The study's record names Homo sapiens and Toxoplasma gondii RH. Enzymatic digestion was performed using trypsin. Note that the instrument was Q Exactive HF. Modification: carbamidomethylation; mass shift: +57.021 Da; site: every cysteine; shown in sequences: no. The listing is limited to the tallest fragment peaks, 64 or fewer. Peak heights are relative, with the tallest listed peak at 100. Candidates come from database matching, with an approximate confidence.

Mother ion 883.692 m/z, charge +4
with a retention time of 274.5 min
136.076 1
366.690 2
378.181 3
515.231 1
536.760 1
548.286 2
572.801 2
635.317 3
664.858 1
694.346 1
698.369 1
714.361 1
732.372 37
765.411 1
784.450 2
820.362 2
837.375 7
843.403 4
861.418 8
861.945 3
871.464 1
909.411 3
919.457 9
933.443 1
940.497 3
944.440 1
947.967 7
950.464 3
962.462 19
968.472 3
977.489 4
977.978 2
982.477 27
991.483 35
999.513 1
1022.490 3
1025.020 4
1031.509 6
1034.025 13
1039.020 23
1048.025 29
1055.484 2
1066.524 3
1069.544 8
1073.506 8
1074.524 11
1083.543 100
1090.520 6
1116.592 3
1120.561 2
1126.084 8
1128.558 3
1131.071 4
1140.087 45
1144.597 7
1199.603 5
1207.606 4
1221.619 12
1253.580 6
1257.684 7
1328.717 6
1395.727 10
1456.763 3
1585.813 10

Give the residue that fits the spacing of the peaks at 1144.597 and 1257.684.
The separation is 113.087, consistent with leucine or isoleucine (L/I) at residue mass 113.084.

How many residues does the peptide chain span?
Residues: 34.

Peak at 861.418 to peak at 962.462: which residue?
Here the gap is 101.044, a match for threonine (T) with its residue mass of 101.048.

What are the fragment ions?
{"imm. Y": 136.076, "y7^2+": 366.690, "y3": 378.181, "PSGIC internal": 515.231, "y10-H2O^2+": 536.760, "y5": 548.286, "b11^2+": 572.801, "y6": 635.317, "b13^2+": 664.858, "y7-H2O": 714.361, "y7": 732.372, "b8": 784.450, "y8-H2O": 843.403, "y8": 861.418, "b17^2+": 861.945, "b18^2+": 919.457, "b19^2+": 947.967, "y9": 962.462, "b20-H2O^2+": 982.477, "b20^2+": 991.483, "y29^3+": 1022.490, "b10": 1031.509, "b21-H2O^2+": 1039.020, "b21^2+": 1048.025, "y10-NH3": 1073.506, "b22^2+": 1083.543, "y10": 1090.520, "b23-H2O^2+": 1131.071, "b23^2+": 1140.087, "b11": 1144.597, "b24^2+": 1221.619, "y11": 1253.580, "b12": 1257.684, "b13": 1328.717, "b15": 1456.763, "b16": 1585.813}

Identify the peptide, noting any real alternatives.
GGVRPFGLSCLIAGAEHDGSIALYQTEPSGICAK
Reliability: 99%

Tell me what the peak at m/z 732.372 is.
The peak at m/z 732.372 is the ion y7, which here means the last 7 residues (PSGICAK), charge 1+.